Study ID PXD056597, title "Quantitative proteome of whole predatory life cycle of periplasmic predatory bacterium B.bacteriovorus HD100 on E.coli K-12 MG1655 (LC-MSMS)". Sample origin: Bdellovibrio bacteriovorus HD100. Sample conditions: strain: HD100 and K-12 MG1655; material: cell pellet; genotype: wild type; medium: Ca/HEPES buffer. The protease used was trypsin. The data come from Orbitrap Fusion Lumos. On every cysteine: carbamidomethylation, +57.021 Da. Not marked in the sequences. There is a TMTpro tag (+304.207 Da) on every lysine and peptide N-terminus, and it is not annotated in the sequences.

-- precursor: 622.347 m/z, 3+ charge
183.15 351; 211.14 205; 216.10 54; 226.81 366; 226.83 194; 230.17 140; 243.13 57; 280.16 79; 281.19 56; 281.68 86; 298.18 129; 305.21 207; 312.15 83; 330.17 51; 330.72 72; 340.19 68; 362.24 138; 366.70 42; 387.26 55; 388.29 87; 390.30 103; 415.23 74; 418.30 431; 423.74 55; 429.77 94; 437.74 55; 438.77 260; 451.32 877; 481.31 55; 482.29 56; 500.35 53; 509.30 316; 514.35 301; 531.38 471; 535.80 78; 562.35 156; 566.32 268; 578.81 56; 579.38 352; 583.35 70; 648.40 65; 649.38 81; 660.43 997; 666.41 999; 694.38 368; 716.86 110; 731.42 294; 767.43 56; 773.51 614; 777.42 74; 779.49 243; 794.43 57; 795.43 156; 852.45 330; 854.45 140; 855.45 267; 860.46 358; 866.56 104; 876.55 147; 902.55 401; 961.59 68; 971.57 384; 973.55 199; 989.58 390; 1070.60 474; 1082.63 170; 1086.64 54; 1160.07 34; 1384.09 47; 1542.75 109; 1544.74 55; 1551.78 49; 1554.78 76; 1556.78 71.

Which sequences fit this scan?
GFGQTPLEACLLVR
Estimated confidence: confident, 99%
Competing matches: none close

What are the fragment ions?
y4 500.35, y6 731.42, y7 860.46, y8 973.55, y9 1070.60, y9 2+ 535.80, b1 362.24, b2 509.30, b3 566.32, b4 694.38, b5 795.43, b5-H2O 777.42, a2 481.31, a5 767.43, cleaved tag 305.21
Probably mixed in: LIELESPLSQK [z=3] - y1 451.32, b2 531.38, y2 579.38, b3 660.43, y3 666.41, b4 773.51, y4 779.49, y5 876.55, b5 902.55, b6 989.58, b7 1086.64